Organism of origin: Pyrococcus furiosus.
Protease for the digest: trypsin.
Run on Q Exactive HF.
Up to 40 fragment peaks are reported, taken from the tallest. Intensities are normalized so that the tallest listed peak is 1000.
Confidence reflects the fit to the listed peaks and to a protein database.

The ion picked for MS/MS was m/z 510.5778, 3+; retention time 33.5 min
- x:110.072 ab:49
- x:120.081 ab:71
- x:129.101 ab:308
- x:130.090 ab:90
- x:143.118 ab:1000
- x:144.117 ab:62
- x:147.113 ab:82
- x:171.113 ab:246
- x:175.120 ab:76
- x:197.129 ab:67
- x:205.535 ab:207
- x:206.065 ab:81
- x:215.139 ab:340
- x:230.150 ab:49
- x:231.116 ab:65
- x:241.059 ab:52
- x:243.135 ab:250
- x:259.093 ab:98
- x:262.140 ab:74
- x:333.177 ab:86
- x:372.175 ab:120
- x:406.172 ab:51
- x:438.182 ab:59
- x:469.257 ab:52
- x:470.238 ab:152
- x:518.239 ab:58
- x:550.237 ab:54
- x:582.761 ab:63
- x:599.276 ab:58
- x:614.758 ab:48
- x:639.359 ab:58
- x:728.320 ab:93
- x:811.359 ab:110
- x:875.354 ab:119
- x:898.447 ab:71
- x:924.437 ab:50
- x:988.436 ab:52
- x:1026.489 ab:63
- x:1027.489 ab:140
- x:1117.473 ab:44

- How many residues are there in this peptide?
  13 residues.

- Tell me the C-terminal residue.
  K, lysine.

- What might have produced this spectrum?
  GILEEIM[Oxidation]EEHADK [99%]

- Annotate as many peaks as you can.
  147.113 -> y_1 +K, 262.140 -> y_2 +D, 333.177 -> y_3 +A, 470.238 -> y_4 +H, 599.276 -> y_5 +E, 728.320 -> y_6 +E, 875.354 -> y_7 +M[Oxidation], 438.182 -> y_7 2+, 988.436 -> y_8 +I, 1117.473 -> y_9 +E, 171.113 -> b_2 +GI, 129.101 -> y_1-H2O, 811.359 -> y_7-CH4SO, 924.437 -> y_8-CH4SO, 550.237 -> y_9-H2O 2+, 614.758 -> y_10-H2O 2+, 143.118 -> a_2, 215.139 -> internal LE-CO, 243.135 -> internal LE, 259.093 -> internal EE, 372.175 -> internal LEE, 110.072 -> immonium H

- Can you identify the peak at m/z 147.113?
  The peak at m/z 147.113 is y_1: the last residue (K), charge 1+.

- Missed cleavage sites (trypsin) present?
  No site was missed.

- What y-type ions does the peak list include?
  y1, y2, y3, y4, y5, y6, y7, y8 and y9.